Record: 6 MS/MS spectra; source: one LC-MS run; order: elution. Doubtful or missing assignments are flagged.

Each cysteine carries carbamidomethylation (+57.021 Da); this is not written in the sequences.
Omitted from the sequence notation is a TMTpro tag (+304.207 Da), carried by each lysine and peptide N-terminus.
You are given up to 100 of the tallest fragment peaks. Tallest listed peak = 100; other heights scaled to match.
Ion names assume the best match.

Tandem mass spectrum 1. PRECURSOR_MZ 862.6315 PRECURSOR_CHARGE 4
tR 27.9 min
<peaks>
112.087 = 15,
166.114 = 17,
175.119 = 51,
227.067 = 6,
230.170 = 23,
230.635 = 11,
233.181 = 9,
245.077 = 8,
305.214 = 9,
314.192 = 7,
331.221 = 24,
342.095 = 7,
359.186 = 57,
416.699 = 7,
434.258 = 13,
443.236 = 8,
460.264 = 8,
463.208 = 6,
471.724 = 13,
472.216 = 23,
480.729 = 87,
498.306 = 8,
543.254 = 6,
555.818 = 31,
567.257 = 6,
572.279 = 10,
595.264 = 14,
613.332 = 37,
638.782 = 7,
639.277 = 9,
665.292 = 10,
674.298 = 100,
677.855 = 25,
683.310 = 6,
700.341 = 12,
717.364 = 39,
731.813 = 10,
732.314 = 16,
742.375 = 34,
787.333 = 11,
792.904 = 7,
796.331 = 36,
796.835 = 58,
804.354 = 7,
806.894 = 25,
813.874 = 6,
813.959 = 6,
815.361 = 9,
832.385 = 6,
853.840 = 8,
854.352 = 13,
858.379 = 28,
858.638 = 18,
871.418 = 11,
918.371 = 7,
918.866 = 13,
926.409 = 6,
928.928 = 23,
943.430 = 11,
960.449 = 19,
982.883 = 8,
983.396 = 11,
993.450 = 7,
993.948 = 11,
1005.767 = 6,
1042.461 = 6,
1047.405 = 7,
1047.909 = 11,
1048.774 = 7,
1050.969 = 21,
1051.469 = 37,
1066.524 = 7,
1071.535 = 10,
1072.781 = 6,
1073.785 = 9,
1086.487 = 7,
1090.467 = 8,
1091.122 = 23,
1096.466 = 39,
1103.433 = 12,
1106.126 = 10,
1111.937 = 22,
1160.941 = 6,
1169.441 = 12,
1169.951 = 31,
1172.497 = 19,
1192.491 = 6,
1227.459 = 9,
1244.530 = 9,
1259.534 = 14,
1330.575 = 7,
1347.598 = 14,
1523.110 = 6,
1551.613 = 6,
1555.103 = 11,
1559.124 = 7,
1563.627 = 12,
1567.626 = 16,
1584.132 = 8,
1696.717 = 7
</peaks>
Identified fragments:
| m/z | ion |
|---|---|
| 175.119 | y1 +R |
| 331.221 | y2 +R |
| 166.114 | y2^2 |
| 460.264 | y3 +E |
| 230.635 | y3^2 |
| 717.364 | y5 +QE |
| 359.186 | y5^2 |
| 832.385 | y6 +D |
| 416.699 | y6^2 |
| 960.449 | y7 +Q |
| 480.729 | y7^2 |
| 595.264 | y10^2 +GGD |
| 638.782 | y11^2 +S |
| 1347.598 | y12 +A |
| 674.298 | y12^2 |
| 731.813 | y13^2 +D |
| 796.331 | y14^2 +E |
| 853.840 | y15^2 +D |
| 918.371 | y16^2 +E |
| 982.883 | y17^2 +E |
| 1047.405 | y18^2 +E |
| 1111.937 | y19^2 +E |
| 1169.441 | y20^2 +D |
| 434.258 | b1 +E |
| 498.306 | b3^2 +KE |
| 555.818 | b4^2 +D |
| 613.332 | b5^2 +D |
| 677.855 | b6^2 +E |
| 742.375 | b7^2 +E |
| 806.894 | b8^2 +E |
| 871.418 | b9^2 +E |
| 928.928 | b10^2 +D |
| 993.450 | b11^2 +E |
| 1050.969 | b12^2 +D |
| 1086.487 | b13^2 +A |
| 1244.530 | b17^2 |
| 314.192 | y2-NH3 |
| 443.236 | y3-NH3 |
| 572.279 | y4-NH3 |
| 700.341 | y5-NH3 |
| 815.361 | y6-NH3 |
| 943.430 | y7-NH3 |
| 471.724 | y7-H2O^2 |
| 472.216 | y7-NH3^2 |
| 1172.497 | y10-NH3 |
| 1259.534 | y11-NH3 |
| 1330.575 | y12-NH3 |
| 665.292 | y12-H2O^2 |
| 787.333 | y14-H2O^2 |
| 1103.433 | y19-NH3^2 |
| 1160.941 | y20-NH3^2 |
| 1042.461 | b12-NH3^2 |
| 858.379 | prec-NH3^4 |
| 227.067 | internal-ED-H2O |
| 245.077 | internal-ED |
| 543.254 | internal-QEER |
| 112.087 | immonium R-NH3 |
| 305.214 | tag ion |
| 732.314 | y13^2 iso1 |
| 796.835 | y14^2 iso1 |
| 918.866 | y16^2 iso1 |
| 993.948 | b11^2 iso1 |
| 1047.909 | y18^2 iso1 |
| 1051.469 | b12^2 iso1 |
| 1169.951 | y20^2 iso1 |
Assignment: EKEDDEEEEDEDASGGDQDQEERR (confidence 0.99)
Modifications: only the fixed ones | Theoretical neutral mass: 3446.4963 Da | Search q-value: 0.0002

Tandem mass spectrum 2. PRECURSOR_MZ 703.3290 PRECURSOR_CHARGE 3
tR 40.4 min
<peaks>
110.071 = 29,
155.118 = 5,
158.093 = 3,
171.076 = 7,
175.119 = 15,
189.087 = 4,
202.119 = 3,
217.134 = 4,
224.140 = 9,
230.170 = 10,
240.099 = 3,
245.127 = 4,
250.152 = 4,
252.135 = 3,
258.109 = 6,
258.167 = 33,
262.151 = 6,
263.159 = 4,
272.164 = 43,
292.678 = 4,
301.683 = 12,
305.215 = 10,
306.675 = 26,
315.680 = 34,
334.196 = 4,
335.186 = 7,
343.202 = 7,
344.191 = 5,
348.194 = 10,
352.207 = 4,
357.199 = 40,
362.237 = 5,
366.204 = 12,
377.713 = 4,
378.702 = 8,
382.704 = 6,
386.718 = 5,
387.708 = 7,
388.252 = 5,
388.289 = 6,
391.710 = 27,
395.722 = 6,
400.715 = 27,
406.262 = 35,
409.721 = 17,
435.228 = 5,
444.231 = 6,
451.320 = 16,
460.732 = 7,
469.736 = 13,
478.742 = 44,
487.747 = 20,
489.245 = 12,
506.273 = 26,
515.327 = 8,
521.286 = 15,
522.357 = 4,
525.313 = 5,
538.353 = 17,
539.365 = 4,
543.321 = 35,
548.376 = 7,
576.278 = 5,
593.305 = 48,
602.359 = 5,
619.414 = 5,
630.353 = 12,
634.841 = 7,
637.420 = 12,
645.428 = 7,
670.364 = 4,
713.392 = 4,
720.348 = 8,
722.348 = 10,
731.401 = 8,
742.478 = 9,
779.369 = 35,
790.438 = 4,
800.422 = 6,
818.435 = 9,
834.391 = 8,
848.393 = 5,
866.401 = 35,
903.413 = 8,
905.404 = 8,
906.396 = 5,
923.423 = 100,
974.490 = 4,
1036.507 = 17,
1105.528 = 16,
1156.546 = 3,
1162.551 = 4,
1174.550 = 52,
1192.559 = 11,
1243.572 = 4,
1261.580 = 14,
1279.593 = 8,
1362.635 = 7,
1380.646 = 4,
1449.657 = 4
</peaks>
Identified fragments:
| m/z | ion |
|---|---|
| 175.119 | y1 +R |
| 262.151 | y2 +S |
| 506.273 | y4 +PF |
| 593.305 | y5 +S |
| 722.348 | y6 +E |
| 779.369 | y7 +G |
| 866.401 | y8 +S |
| 923.423 | y9 +G |
| 1036.507 | y10 +L |
| 406.262 | b1 +T |
| 543.321 | b2 +H |
| 272.164 | b2^2 |
| 630.353 | b3 +S |
| 315.680 | b3^2 |
| 731.401 | b4 +T |
| 366.204 | b4^2 |
| 818.435 | b5 +S |
| 409.721 | b5^2 |
| 158.093 | y1-NH3 |
| 245.127 | y2-NH3 |
| 489.245 | y4-NH3 |
| 576.278 | y5-NH3 |
| 848.393 | y8-H2O |
| 905.404 | y9-H2O |
| 906.396 | y9-NH3 |
| 1105.528 | y11-H2O |
| 1192.559 | y12-H3PO4 |
| 1279.593 | y13-H3PO4 |
| 1380.646 | y14-H3PO4 |
| 525.313 | b2-H2O |
| 263.159 | b2-H2O^2 |
| 306.675 | b3-H2O^2 |
| 713.392 | b4-H2O |
| 357.199 | b4-H2O^2 |
| 800.422 | b5-H2O |
| 400.715 | b5-H2O^2 |
| 444.231 | b6-H3PO4^2 |
| 974.490 | b7-H3PO4 |
| 487.747 | b7-H3PO4^2 |
| 515.327 | a2 |
| 602.359 | a3 |
| 790.438 | a5 |
| 171.076 | internal-ST-H2O |
| 189.087 | internal-ST |
| 110.071 | immonium H |
| 305.215 | tag ion |
Assignment: THSTSS(ph)SLGSGESPFSR (confidence 0.50); or THSTSSS(ph)LGSGESPFSR (confidence 0.45)
The peaks do not settle the modification site.

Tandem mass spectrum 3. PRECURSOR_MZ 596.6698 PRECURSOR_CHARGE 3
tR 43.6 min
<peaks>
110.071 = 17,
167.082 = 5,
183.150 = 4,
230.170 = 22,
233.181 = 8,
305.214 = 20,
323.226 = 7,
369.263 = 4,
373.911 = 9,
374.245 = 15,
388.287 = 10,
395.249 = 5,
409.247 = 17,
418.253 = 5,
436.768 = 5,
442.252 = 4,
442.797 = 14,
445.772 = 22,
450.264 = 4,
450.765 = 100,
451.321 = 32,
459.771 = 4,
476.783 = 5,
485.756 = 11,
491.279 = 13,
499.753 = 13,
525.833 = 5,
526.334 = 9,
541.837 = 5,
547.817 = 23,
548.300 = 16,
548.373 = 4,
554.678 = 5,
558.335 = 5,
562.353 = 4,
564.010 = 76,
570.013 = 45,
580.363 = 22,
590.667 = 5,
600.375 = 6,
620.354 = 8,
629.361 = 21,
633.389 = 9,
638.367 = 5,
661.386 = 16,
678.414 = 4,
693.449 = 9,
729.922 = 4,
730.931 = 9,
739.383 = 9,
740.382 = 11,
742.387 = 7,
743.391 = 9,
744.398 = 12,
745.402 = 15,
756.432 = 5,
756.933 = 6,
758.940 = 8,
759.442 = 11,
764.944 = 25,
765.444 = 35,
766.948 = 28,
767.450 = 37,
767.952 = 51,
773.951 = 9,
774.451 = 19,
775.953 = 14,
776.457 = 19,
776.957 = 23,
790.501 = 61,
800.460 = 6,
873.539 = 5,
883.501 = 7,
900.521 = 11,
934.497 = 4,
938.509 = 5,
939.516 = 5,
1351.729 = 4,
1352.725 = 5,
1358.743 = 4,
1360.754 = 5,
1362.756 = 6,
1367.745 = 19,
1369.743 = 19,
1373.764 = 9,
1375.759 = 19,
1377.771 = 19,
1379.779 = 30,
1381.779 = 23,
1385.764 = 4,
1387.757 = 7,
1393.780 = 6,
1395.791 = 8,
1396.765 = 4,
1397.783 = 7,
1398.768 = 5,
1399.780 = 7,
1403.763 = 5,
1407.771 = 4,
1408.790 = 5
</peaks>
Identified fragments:
| m/z | ion |
|---|---|
| 451.321 | y1 +K |
| 580.363 | y2 +E |
| 693.449 | y3 +L |
| 790.501 | y4 +P |
| 491.279 | b2 +GE |
| 548.300 | b3 +G |
| 661.386 | b4 +I |
| 409.247 | b5^2 +R |
| 499.753 | b6^2 +T(ph) |
| 562.353 | y2-H2O |
| 873.539 | y5-H3PO4 |
| 600.375 | y8-H3PO4^2 |
| 800.460 | b5-NH3 |
| 900.521 | b6-H3PO4 |
| 450.765 | b6-H3PO4^2 |
| 620.354 | b9-H3PO4^2 |
| 633.389 | a4 |
| 564.010 | prec-H3PO4^3 |
| 590.667 | prec-H2O^3 |
| 305.214 | tag ion |
Assignment: GEGIRT(ph)PLEK (confidence 0.99)
Modifications: phosphorylation on T6 | Theoretical neutral mass: 1786.9839 Da | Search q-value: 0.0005

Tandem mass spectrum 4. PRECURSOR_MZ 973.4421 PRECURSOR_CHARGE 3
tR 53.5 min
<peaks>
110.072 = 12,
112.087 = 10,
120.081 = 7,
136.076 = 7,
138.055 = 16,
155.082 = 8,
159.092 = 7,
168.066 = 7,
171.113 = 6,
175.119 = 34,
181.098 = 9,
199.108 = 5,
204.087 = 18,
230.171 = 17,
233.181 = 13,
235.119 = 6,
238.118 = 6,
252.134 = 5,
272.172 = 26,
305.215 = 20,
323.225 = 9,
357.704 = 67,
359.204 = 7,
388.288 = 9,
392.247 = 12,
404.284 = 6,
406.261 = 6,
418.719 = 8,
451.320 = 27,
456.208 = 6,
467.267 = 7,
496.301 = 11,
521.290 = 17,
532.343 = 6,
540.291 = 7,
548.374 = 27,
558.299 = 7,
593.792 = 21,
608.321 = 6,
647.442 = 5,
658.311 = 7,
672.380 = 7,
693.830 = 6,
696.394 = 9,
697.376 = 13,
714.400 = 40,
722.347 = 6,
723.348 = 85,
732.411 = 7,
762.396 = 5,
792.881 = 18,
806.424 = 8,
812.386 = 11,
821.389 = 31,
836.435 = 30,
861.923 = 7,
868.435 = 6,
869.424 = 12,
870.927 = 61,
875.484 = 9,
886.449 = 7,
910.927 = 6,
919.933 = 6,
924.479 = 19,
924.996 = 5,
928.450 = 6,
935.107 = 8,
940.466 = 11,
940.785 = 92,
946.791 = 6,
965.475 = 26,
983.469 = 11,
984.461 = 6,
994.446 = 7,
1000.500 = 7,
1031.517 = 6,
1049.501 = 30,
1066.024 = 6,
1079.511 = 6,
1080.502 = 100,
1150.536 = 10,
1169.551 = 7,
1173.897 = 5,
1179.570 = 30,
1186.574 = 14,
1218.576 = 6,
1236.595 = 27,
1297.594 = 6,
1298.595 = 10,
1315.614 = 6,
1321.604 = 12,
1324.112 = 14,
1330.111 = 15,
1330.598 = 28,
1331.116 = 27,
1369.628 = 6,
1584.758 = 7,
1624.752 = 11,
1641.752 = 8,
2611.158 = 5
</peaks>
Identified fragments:
| m/z | ion |
|---|---|
| 175.119 | y1 +R |
| 812.386 | y7 |
| 392.247 | b1 +S |
| 521.290 | b2 +E |
| 608.321 | b3 +S |
| 723.348 | b4 +D |
| 836.435 | b5 +L |
| 965.475 | b6 +E |
| 1080.502 | b7 +D |
| 1179.570 | b8 +V |
| 1236.595 | b9 +G |
| 714.400 | y7-H3PO4 |
| 357.704 | y7-H3PO4^2 |
| 886.449 | y9-H3PO4 |
| 1000.500 | y10-H3PO4 |
| 1186.574 | y11-H3PO4 |
| 593.792 | y11-H3PO4^2 |
| 658.311 | y12-H3PO4^2 |
| 693.830 | y13-H3PO4^2 |
| 1584.758 | y15-H3PO4 |
| 792.881 | y15-H3PO4^2 |
| 821.389 | y16-H3PO4^2 |
| 870.927 | y17-H3PO4^2 |
| 1049.501 | y20-H3PO4^2 |
| 1150.536 | y22-H3PO4^2 |
| 1218.576 | b9-H2O |
| 940.785 | prec-H3PO4^3 |
| 155.082 | internal-GP |
| 171.113 | internal-PT-CO |
| 181.098 | internal-PT-H2O |
| 199.108 | internal-PT |
| 112.087 | immonium R-NH3 |
| 159.092 | immonium W |
| 305.215 | tag ion |
Assignment: SESDLEDVGPTAEWNGDGSGS(ph)LRR (confidence 0.50); or SESDLEDVGPTAEWNGDGS(ph)GSLRR (confidence 0.50)
The peaks do not settle the modification site.

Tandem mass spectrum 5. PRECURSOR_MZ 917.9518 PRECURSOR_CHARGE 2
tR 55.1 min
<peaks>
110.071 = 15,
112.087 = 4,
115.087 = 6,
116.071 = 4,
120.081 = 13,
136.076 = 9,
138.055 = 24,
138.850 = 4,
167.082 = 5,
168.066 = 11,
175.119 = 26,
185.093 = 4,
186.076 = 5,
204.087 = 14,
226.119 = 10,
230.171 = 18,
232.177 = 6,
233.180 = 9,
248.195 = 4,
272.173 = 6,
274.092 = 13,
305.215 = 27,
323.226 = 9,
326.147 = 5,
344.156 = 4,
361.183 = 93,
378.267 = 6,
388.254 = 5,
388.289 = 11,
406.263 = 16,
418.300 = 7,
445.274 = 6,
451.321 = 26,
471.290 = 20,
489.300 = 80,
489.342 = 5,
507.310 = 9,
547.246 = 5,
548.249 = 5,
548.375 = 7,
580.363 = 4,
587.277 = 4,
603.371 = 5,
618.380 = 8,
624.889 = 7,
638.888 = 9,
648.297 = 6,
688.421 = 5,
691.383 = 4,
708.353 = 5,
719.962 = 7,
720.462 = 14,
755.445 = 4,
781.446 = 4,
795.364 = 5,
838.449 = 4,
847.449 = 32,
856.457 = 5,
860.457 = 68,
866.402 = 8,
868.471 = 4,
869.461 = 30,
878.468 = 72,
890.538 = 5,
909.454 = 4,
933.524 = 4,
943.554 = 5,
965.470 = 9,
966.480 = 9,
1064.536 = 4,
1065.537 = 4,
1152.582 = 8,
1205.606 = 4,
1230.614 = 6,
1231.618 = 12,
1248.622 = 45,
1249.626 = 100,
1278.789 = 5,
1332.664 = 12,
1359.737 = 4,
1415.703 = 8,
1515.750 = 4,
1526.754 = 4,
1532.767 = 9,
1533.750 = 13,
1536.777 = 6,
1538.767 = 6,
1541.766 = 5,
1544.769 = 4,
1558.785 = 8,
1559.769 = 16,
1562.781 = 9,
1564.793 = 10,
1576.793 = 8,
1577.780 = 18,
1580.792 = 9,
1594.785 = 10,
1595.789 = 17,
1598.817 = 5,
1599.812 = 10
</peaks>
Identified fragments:
| m/z | ion |
|---|---|
| 175.119 | y1 +R |
| 361.183 | y3 +GE |
| 547.246 | y5 +AD |
| 648.297 | y6 +T |
| 795.364 | y7 +F |
| 866.402 | y8 +A |
| 965.470 | y9 +V |
| 1064.536 | y10 +V |
| 1248.622 | y12 +PS |
| 406.263 | b1 +T |
| 587.277 | b2 +T(ph) |
| 344.156 | y3-NH3 |
| 1230.614 | y12-H2O |
| 489.300 | b2-H3PO4 |
| 378.267 | a1 |
| 112.087 | immonium R-NH3 |
| 120.081 | immonium F |
| 305.215 | tag ion |
| 966.480 | y9 iso1 |
| 1065.537 | y10 iso1 |
Assignment: TT(ph)PSVVAFTADGER (confidence 0.98)
Modifications: phosphorylation on T2 | Theoretical neutral mass: 1833.8834 Da | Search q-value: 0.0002

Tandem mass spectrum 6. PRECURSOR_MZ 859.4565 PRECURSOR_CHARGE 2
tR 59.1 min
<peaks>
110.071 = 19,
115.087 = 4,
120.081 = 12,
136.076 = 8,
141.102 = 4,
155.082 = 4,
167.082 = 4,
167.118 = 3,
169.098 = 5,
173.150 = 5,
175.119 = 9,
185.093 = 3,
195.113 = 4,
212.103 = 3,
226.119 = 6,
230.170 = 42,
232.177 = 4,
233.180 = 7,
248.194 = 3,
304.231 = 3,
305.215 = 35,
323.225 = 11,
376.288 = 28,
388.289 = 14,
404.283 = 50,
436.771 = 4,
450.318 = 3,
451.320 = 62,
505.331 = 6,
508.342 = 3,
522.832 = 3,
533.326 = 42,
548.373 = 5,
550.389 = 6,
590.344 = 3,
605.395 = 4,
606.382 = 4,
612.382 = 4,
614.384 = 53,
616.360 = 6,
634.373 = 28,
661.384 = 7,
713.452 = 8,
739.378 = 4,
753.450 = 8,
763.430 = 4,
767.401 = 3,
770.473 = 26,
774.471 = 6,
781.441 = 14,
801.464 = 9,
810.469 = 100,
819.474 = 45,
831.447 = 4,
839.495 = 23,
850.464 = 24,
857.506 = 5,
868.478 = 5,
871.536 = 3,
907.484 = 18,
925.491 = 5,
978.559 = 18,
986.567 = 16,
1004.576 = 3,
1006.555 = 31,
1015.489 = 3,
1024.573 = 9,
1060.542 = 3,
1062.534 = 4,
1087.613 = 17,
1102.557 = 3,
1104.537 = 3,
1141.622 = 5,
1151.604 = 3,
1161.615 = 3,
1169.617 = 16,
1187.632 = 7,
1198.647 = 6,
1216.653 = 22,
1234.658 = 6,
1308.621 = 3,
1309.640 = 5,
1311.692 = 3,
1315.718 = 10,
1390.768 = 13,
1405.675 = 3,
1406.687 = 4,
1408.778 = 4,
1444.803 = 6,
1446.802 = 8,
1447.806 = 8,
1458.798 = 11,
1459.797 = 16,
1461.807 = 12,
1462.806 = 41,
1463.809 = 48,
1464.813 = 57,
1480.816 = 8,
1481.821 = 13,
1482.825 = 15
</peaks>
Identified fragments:
| m/z | ion |
|---|---|
| 451.320 | y1 +K |
| 614.384 | y2 +Y |
| 713.452 | y3 +V |
| 770.473 | y4 +G |
| 404.283 | b1 +V |
| 533.326 | b2 +E |
| 634.373 | b3 +T |
| 781.441 | b4 +F |
| 1104.537 | b7 +S(ph)GV |
| 753.450 | y4-NH3 |
| 839.495 | y5-H3PO4 |
| 986.567 | y6-H3PO4 |
| 1087.613 | y7-H3PO4 |
| 1216.653 | y8-H3PO4 |
| 616.360 | b3-H2O |
| 763.430 | b4-H2O |
| 907.484 | b6-H3PO4 |
| 1006.555 | b7-H3PO4 |
| 1169.617 | b8-H3PO4 |
| 376.288 | a1 |
| 505.331 | a2 |
| 606.382 | a3 |
| 810.469 | prec-H3PO4^2 |
| 120.081 | immonium F |
| 136.076 | immonium Y |
| 305.215 | tag ion |
Assignment: VETFS(ph)GVYK (confidence 0.99)
Modifications: phosphorylation on S5 | Theoretical neutral mass: 1716.8985 Da

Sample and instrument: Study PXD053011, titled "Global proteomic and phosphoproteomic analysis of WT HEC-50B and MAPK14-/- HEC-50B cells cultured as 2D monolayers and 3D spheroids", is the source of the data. The sample comes from Homo sapiens. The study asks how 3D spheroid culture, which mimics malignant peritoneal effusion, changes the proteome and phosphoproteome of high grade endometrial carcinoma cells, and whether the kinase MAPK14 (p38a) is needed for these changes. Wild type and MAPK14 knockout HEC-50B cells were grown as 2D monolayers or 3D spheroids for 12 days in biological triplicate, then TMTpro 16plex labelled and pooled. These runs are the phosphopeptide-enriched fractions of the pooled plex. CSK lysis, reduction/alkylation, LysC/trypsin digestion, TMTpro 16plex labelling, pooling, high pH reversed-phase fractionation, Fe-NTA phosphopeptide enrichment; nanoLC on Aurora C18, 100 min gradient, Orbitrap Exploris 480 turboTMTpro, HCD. Protease: trypsin. MS2 spectra: HCD, acquired on Orbitrap Exploris 480.